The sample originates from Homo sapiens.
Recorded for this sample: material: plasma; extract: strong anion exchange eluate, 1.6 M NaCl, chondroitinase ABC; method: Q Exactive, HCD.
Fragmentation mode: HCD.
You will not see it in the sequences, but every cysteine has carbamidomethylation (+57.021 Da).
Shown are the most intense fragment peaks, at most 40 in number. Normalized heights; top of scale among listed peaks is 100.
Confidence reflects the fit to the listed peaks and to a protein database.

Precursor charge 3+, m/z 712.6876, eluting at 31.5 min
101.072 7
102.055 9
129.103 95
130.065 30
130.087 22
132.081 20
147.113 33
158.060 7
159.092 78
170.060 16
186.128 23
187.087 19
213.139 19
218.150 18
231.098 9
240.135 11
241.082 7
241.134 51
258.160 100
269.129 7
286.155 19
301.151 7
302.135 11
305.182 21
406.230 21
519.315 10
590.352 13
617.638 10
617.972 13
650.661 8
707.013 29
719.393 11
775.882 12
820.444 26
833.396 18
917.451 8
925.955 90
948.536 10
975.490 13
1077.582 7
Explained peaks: 147.113 y1 +K, 218.150 y2 +A, 305.182 y3 +S, 406.230 y4 +T, 519.315 y5 +L, 590.352 y6 +A, 719.393 y7 +E, 820.444 y8 +T, 948.536 y9 +K, 1077.582 y10 +E, 775.882 y14²⁺, 833.396 y15²⁺ +D, 925.955 y17²⁺ +GK, 617.638 y17³⁺, 975.490 y18²⁺ +V, 650.661 y18³⁺, 286.155 b2 +WV, 129.103 y1-H2O, 130.087 y1-NH3, 258.160 a2, 707.013 p-NH3³⁺, 231.098 int. TE, 301.151 int. GKD, 302.135 int. TEA, 101.072 imm Q, 102.055 imm E, 159.092 imm W, 617.972 y17³⁺ isotope
Match: WVGKDSQEEEKTEALTSAK
Confidence: confident, 99%
Modifications: none | Explained intensity: 77% | Cleavages seen: 14 of 18 | From protein: Gelsolin (GSN, P06396) | Protein's organism: Homo sapiens | Precursor neutral mass: 2135.041 Da | Order taken from the database: G3-K4, S6-E9